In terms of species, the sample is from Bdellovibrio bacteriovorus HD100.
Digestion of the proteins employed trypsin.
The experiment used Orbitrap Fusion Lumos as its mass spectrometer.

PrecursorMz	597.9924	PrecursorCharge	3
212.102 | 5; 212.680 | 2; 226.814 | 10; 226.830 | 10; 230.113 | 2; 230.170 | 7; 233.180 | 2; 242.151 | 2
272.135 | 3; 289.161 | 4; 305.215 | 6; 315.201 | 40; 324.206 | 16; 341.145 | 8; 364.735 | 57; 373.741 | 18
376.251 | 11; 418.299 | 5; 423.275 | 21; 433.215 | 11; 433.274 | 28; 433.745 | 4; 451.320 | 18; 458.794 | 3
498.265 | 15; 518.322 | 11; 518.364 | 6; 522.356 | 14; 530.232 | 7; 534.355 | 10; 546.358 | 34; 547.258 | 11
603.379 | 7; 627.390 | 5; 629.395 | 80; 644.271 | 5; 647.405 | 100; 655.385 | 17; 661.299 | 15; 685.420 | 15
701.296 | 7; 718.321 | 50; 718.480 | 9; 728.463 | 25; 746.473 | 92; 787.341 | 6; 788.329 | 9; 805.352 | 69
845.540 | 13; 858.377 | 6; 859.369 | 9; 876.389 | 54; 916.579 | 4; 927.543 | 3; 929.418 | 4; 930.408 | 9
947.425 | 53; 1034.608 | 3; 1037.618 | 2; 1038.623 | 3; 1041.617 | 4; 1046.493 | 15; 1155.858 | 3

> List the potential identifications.
[+304.2071]-AGITVVAASGNNGSNR
Estimated probability: 0.99
Also possible: none

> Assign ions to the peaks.
212.102: internal-AAS-18 | 230.113: internal-AAS | 242.151: internal-VAA | 272.135: y_2-17 | 289.161: y_2 | 305.215: whole tag | 376.251: b_1 | 433.215: y_4 | 433.274: b_2 | 518.364: a_3 | 530.232: y_5-17 | 546.358: b_3 | 547.258: y_5 | 629.395: b_4-18 | 644.271: y_6-17 | 647.405: b_4 | 661.299: y_6 | 701.296: y_7-17 | 718.321: y_7 | 718.480: a_5 | 728.463: b_5-18 | 746.473: b_5 | 787.341: y_8-18 | 788.329: y_8-17 | 805.352: y_8 | 845.540: b_6 | 858.377: y_9-18 | 859.369: y_9-17 | 876.389: y_9 | 916.579: b_7 | 929.418: y_10-18 | 930.408: y_10-17 | 947.425: y_10 | 1046.493: y_11

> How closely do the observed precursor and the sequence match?
-0.3 ppm, based on a calculated m/z of 597.9926.